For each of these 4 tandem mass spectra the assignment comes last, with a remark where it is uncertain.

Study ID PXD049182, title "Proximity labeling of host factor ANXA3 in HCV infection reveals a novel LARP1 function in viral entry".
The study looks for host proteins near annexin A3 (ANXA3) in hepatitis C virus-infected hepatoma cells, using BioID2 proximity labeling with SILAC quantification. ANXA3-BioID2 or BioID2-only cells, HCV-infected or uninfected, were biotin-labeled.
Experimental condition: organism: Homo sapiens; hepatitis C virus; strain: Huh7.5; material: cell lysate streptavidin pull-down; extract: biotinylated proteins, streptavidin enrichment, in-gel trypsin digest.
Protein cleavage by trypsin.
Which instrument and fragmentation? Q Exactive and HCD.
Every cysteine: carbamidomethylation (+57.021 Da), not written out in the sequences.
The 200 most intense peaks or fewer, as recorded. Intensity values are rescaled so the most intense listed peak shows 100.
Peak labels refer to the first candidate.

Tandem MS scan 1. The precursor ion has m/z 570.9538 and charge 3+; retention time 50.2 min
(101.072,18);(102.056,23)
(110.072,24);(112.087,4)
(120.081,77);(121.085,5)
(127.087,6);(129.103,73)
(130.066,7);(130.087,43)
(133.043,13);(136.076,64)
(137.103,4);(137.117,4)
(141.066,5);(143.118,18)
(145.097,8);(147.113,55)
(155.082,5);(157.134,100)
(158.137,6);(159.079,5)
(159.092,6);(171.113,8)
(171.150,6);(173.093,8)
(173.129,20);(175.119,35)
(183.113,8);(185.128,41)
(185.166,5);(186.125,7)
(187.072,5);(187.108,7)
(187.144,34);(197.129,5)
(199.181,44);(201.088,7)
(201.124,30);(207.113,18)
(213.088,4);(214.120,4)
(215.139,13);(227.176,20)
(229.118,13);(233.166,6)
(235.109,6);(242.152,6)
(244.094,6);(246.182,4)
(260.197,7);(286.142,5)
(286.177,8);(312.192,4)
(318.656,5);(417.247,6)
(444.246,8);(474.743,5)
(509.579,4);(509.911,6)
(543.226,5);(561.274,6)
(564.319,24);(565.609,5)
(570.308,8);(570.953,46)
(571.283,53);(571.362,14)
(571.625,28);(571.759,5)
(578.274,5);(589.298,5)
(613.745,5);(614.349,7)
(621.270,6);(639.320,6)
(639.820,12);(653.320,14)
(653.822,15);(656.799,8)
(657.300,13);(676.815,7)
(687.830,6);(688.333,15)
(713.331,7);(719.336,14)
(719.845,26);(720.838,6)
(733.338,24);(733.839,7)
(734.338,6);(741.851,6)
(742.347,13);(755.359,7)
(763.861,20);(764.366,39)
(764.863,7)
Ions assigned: 101.07 -> imm. Q | 129.10 -> y1-H2O | 130.09 -> y1-NH3 | 133.04 -> imm. C(cam) | 147.11 -> y1 | 157.13 -> a2 | 158.14 -> a2 isotope | 185.13 -> b2 | 242.15 -> internal IAG | 246.18 -> y2 | 286.18 -> b3 | 509.58 -> y14+++ | 509.91 -> y14+++ isotope | 543.23 -> y9++ | 570.95 -> prec+++ | 571.28 -> prec+++ isotope | 621.27 -> y11++ | 656.80 -> y12++ | 713.33 -> y13++ | 755.36 -> y14-NH3++ | 763.86 -> y14++
ID: AITIAGVPQSVTECVK, carrying a calcium ion in place of two protons (+37.947 Da) at an undetermined site (confidence 35%)
Precursor neutral mass: 1709.840 Da

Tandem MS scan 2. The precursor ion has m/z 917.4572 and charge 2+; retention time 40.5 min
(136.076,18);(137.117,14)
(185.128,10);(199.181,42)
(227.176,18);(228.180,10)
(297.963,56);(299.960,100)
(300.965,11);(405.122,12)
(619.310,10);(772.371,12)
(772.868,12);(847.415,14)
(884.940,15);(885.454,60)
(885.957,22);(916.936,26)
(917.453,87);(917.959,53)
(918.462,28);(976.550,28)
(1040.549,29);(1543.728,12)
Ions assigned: 136.08 -> imm. Y | 185.13 -> y1 | 199.18 -> a2 | 227.18 -> b2 | 405.12 -> internal SSDD | 619.31 -> y5 | 847.42 -> y7 | 885.45 -> prec-CH4SO++ | 885.96 -> prec-CH4SO++ isotope | 917.45 -> prec++ | 917.96 -> prec++ isotope | 918.46 -> prec++ 2nd isotope | 976.55 -> y9-CH4SO | 1040.55 -> y9 | 1543.73 -> y14-CH4SO
ID: ILSSDDYGK[Label:13C(6)15N(2)]DLTSVM[Oxidation]R[Label:13C(6)15N(4)] (confidence 90%)
Matched intensity: 63%
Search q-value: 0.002
Precursor neutral mass: 1832.900 Da

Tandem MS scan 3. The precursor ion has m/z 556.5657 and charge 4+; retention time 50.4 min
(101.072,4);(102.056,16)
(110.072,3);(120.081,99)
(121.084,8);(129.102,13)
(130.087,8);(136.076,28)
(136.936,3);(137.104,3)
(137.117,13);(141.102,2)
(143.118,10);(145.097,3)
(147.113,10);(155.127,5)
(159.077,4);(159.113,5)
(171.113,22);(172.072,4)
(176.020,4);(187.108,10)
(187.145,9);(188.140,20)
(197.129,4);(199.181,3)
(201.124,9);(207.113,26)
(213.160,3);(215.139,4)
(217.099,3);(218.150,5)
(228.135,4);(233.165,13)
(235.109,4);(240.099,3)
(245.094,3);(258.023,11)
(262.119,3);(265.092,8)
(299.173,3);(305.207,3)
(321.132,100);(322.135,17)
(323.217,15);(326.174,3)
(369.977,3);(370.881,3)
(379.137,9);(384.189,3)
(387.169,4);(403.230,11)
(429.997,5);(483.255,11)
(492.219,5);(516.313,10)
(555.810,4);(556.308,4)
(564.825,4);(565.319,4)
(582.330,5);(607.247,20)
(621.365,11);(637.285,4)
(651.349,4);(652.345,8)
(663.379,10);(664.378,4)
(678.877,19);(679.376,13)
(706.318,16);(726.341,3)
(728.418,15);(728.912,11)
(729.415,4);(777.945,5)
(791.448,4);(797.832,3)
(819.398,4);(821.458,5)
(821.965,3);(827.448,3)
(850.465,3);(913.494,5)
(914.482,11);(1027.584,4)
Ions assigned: 102.06 -> imm. E | 137.12 -> y1-H2O | 155.13 -> y1 | 197.13 -> b2 | 305.21 -> y3-H2O | 323.22 -> y3 | 483.26 -> b5 | 564.83 -> y9++ | 582.33 -> b6 | 621.37 -> y10++ | 651.35 -> b7-H2O | 678.88 -> y11++ | 679.38 -> y11++ isotope | 728.42 -> y12++ | 777.95 -> y13++ | 821.46 -> y14++ | 821.97 -> y14++ isotope | 850.47 -> b9-NH3 | 1027.58 -> y8
ID: VPTANVSVVDLTCR[Label:13C(6)15N(4)]LEK[Label:13C(6)15N(2)]PAK[Label:13C(6)15N(2)] (confidence 90%)
Matched intensity: 19%
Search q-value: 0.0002
Precursor neutral mass: 2222.234 Da

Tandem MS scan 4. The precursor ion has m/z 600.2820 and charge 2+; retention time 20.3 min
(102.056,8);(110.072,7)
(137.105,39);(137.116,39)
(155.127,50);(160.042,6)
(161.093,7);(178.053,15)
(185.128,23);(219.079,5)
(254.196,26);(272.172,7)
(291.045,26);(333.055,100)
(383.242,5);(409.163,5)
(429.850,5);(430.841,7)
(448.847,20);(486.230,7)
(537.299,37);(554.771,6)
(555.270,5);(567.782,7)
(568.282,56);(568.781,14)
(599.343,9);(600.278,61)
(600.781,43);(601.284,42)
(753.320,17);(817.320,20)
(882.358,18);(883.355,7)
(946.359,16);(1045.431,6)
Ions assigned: 102.06 -> imm. E | 137.12 -> y1-H2O | 155.13 -> y1 | 254.20 -> y2 | 383.24 -> y3 | 409.16 -> b6++ | 568.28 -> prec-CH4SO++ | 568.78 -> prec-CH4SO++ isotope | 600.28 -> prec++ | 600.78 -> prec++ isotope | 601.28 -> prec++ 2nd isotope | 753.32 -> b6-CH4SO | 817.32 -> b6 | 946.36 -> b7 | 1045.43 -> b8
ID: M[Oxidation]R[Label:13C(6)15N(4)]EVCDEVK[Label:13C(6)15N(2)] (confidence 60%)
Precursor neutral mass: 1198.549 Da